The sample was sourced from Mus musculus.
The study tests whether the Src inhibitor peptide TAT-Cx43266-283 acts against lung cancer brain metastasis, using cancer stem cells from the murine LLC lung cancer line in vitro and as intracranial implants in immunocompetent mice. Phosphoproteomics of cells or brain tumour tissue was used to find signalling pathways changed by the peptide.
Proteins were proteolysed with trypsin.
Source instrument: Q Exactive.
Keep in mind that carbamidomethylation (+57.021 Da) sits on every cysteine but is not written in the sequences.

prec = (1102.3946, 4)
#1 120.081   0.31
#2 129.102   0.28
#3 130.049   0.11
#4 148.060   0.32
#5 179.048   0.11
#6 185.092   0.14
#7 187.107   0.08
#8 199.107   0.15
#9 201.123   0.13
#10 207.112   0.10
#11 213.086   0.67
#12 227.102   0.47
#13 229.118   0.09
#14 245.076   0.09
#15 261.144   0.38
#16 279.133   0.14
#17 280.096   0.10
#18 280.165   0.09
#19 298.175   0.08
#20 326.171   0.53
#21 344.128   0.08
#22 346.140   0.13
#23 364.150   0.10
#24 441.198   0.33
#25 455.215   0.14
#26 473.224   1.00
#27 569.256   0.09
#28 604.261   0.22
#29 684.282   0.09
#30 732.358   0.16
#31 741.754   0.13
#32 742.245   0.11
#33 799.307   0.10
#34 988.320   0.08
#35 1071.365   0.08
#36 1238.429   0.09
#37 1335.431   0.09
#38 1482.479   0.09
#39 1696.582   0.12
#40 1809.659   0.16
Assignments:
ion	m/z
F immonium	120.081
y1-H2O	130.049
y1	148.060
internal-PD-CO	185.092
internal-PE-CO	199.107
internal-DL-CO	201.123
a2	207.112
internal-PD	213.086
internal-PE	227.102
internal-DL	229.118
internal-DE	245.076
y2	261.144
internal-DLP	326.171
b3-H2O	346.140
b3	364.150
internal-PEVD	441.198
y4-H2O	455.215
y4	473.224
internal-PEVDGA	569.256
b13(2+)	741.754
b11	1238.429
b13	1482.479
b15	1696.582
b16	1809.659
Call: FSEMMDHMGGDEDVDLPEVDGADDDS[+79.9663]QDS[+79.9663]DDEKM[+15.9949]PDLE
P(correct): 0.45
Other contenders: FSEMMDHMGGDEDVDLP[+15.9949]EVDGADDDS[+79.9663]QDS[+79.9663]DDEKMPDLE, 0.10; other, 0.45
The peaks do not settle the modification site.